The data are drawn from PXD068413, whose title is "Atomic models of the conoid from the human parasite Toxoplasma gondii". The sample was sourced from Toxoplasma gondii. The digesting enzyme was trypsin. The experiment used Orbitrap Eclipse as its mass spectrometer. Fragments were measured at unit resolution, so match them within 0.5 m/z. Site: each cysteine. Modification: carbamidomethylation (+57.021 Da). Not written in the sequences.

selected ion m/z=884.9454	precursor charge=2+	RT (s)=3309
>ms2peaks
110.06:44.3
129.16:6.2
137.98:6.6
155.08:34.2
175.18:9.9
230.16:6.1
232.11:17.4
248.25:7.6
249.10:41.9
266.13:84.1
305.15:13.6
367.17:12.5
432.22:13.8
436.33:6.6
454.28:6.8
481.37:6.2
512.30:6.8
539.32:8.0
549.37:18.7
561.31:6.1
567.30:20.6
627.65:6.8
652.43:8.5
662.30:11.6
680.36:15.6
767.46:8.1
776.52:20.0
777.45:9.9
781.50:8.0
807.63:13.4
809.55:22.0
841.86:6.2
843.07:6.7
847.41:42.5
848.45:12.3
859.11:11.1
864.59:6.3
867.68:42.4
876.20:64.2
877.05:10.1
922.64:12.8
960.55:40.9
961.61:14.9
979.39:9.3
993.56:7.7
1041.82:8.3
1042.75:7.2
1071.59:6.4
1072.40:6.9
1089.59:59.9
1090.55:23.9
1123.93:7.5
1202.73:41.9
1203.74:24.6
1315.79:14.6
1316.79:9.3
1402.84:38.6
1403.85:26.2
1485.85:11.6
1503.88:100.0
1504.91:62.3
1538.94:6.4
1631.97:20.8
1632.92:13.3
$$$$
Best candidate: HQTSLLELANTEAEGR
Reliability: secure
Elemental formula: C73H121N23O28 | Theoretical neutral mass: 1767.8751 Da | Matched intensity: 80% | Bond coverage: 14 of 15 | Source protein: Proteophosphoglycan PPG1 (PPG1, A0A125YQC7)
Labelled peaks:
175.18	y1
232.11	y2
248.25	b2-H2O
249.10	b2-NH3
266.13	b2
367.17	b3
432.22	y4
436.33	b4-H2O
454.28	b4
539.32	a5
549.37	b5-H2O
561.31	y5
567.30	b5
652.43	a6
662.30	y6
680.36	b6
776.52	y7
777.45	y7 M+1
781.50	a7
807.63	y15-H2O^2
809.55	b7
847.41	y8
848.45	y8 M+1
876.20	prec-H2O^2
922.64	b8
960.55	y9
961.61	y9 M+1
993.56	b9
1071.59	y10-H2O
1072.40	y10-NH3
1089.59	y10
1090.55	y10 M+1
1202.73	y11
1203.74	y11 M+1
1315.79	y12
1316.79	y12 M+1
1402.84	y13
1403.85	y13 M+1
1485.85	y14-H2O
1503.88	y14
1504.91	y14 M+1
1631.97	y15
1632.92	y15 M+1